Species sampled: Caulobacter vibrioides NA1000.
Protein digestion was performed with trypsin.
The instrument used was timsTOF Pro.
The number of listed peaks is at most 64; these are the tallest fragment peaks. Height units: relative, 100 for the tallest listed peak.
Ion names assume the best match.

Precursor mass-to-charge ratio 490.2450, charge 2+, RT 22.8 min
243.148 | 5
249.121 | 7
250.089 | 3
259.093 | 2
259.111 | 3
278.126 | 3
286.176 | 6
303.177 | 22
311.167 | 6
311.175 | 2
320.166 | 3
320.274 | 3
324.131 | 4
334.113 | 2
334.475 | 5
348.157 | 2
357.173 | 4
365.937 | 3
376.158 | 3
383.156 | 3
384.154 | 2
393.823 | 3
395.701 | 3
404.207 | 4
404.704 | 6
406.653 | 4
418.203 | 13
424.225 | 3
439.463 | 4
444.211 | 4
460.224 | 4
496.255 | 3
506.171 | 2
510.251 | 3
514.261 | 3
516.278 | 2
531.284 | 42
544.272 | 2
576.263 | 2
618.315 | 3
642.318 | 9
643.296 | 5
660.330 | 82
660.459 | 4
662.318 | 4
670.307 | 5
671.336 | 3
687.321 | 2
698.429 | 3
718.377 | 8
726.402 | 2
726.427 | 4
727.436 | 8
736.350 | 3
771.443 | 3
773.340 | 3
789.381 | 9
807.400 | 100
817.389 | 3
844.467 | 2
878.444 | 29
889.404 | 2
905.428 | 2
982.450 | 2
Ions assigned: y(2) (303.177); y(3) (418.203); y(4) (531.284); y(5) (660.330); y(6) (807.400); y(6)^2 (404.207); y(7) (878.444); b(3) (320.166); y(4)-NH3 (514.261); y(5)-H2O (642.318); y(5)-NH3 (643.296); y(6)-H2O (789.381); b(5)-H2O (544.272); internal AFE (348.157)
Call: TAFELDQR 0.99
Elemental formula: C42H66N12O15
Cleavages seen: 6 of 7
Taxon: Caulobacter vibrioides
Observed mass: 978.475 Da
Residues whose order the peaks leave open: Q7-R8